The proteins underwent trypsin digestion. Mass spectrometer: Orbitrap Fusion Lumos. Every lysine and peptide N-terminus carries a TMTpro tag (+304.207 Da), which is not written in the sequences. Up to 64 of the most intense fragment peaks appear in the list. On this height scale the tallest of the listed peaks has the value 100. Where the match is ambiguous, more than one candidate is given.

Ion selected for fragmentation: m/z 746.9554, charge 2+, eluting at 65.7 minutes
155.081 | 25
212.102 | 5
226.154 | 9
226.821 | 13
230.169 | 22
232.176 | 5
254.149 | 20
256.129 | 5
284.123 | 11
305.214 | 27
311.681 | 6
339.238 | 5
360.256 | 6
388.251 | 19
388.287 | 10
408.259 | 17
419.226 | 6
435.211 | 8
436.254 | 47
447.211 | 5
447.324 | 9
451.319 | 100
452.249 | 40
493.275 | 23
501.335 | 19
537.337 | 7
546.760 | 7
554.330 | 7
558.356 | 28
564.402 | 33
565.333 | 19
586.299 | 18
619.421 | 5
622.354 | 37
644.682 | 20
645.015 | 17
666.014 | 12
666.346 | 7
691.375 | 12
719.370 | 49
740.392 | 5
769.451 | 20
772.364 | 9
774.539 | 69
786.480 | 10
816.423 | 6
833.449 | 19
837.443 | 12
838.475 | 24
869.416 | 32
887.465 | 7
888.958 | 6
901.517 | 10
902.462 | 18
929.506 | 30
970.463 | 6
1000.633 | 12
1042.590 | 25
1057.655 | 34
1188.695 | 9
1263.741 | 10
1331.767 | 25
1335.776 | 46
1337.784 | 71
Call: MGPEPIIK, very high
PTMs: only the fixed ones; Formula: C56[13C]14H119N11[15N]4O17S; Error: -1.2 ppm; Measured neutral mass: 1491.896 Da; Order not fixed by the main ion series: P3-E4
Peak annotations: 451.319 -> y1, 774.539 -> y4, 719.370 -> b4, 436.254 -> b1, 1057.655 -> y7, 564.402 -> y2, 929.506 -> b6, 305.214 -> cleaved tag, 1042.590 -> b7, 493.275 -> b2, 408.259 -> a1, 1000.633 -> y6, 691.375 -> a4, 284.123 -> internal-GPE, 901.517 -> a6, 816.423 -> b5